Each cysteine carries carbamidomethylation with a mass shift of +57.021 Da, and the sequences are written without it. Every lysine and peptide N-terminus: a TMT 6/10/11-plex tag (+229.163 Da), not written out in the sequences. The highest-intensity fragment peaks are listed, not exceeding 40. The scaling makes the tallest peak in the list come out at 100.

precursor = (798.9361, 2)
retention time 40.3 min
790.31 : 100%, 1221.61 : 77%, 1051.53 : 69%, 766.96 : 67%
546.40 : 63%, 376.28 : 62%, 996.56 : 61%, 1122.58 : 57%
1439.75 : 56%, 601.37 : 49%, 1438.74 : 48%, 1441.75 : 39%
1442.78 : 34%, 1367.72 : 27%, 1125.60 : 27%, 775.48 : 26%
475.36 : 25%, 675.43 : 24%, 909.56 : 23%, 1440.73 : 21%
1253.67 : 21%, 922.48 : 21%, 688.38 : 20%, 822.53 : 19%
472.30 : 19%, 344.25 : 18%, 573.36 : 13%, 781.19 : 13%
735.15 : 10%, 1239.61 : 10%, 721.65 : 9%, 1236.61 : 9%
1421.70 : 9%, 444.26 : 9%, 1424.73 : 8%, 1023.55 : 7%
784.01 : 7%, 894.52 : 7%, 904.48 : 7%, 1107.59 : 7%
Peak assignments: 376.28: y(1), 475.36: y(2), 546.40: y(3), 675.43: y(4), 822.53: y(5), 909.56: y(6), 996.56: y(7), 1125.60: y(8), 1253.67: y(9), 344.25: b(1), 472.30: b(2), 601.37: b(3), 688.38: b(4), 775.48: b(5), 922.48: b(6), 1051.53: b(7), 1122.58: b(8), 1221.61: b(9), 1107.59: y(8)-H2O, 1236.61: y(9)-NH3, 904.48: b(6)-H2O, 444.26: a(2), 573.36: a(3), 894.52: a(6), 1023.55: a(7), 790.31: prec-H2O 2+
Best match: NQESSFEAVK
Est. probability: 99%
Monoisotopic mass: 1595.8561 Da
Bonds covered: 9 of 9
Protein's organism: Homo sapiens
Observed mass: 1595.858 Da
Order not shown by the fragments: none

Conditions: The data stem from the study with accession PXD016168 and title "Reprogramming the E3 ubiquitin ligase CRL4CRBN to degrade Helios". This one is from Homo sapiens. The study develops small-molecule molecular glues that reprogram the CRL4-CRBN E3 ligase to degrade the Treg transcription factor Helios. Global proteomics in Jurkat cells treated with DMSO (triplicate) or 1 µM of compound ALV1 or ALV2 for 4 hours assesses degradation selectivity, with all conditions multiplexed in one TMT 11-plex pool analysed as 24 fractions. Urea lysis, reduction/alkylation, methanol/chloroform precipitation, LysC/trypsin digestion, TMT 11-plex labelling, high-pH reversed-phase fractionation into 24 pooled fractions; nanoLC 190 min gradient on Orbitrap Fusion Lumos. Sample conditions: run type: fraction series; strain: Jurkat; material: cells; health: T-cell acute lymphoblastic leukemia cell line; time: 4 hours; tmt channels: vehicle (DMSO) x3, ALV1 1 µM, ALV2 1 µM; fraction: 3. Enzyme: trypsin. MS/MS on Orbitrap Fusion Lumos, fragmentation by CID. Expect fragment mass errors of up to 0.5 m/z.